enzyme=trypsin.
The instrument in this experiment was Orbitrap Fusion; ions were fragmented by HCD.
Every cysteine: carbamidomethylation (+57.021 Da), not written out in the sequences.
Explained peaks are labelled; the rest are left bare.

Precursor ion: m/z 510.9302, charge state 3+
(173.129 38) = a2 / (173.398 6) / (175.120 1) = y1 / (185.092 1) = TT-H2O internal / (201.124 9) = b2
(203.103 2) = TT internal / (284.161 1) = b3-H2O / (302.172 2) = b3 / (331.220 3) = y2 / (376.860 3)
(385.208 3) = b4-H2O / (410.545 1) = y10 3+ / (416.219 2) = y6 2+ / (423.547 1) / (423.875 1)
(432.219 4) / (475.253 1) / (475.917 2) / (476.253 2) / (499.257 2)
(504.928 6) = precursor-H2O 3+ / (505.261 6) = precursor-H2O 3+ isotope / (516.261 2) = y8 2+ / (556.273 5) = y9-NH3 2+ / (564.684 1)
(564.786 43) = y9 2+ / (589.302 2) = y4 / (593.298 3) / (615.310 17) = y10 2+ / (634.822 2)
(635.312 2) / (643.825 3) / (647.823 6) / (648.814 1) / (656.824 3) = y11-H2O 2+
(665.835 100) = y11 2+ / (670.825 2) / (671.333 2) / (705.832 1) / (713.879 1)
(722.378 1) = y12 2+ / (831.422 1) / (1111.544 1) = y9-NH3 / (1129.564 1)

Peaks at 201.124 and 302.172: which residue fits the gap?
A residue mass of 101.048, that of threonine (T), matches the observed gap of 101.048.

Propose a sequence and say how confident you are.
{"SLTTPAEIEEERR": "confident"}